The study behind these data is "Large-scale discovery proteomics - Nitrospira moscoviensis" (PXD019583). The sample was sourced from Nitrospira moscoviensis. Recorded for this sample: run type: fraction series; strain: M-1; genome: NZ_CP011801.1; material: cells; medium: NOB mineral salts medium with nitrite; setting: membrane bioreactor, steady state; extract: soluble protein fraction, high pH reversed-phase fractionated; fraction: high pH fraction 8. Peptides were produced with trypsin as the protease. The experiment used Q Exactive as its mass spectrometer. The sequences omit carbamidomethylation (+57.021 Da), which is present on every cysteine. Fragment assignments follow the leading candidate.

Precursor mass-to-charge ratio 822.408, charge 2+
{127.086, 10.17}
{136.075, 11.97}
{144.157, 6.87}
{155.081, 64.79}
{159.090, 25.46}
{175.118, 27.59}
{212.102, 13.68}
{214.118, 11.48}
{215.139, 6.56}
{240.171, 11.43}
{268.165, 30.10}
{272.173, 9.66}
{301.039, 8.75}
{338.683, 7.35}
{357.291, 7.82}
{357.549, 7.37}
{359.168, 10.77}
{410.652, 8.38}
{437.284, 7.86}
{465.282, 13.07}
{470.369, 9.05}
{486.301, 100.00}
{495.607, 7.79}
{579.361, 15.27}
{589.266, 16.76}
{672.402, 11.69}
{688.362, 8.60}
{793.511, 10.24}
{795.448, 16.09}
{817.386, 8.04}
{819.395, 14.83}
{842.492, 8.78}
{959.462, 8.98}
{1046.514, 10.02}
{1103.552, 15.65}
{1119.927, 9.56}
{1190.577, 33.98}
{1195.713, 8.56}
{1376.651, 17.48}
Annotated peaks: y1 +R = 175.118 | y4 +PTL = 486.301 | y6 +SD = 688.362 | y7 +M = 819.395 | y9 +NI = 1046.514 | y10 +G = 1103.552 | y11 +S = 1190.577 | y12 +W = 1376.651 | b2 +PG = 155.081 | b3 +I = 268.165 | a2 = 127.086 | a3 = 240.171 | int TL = 215.139 | W immonium = 159.090
ID: PGIWSGNIMSDPTLR - 0.99
Mods: none | Elemental formula: C72H114N20O22S | Monoisotopic mass: 1642.8137 Da | Intensity explained: 60% | Bonds covered: 9 of 14 | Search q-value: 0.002 | Source protein: Putative Nitrite oxidoreductase, membrane subunit (NITMOv2_3624, A0A0K2GGE5) | Taxon: Nitrospira moscoviensis | Order not shown by the fragments: P1-G2, N7-I8, S10-D11, P12-L14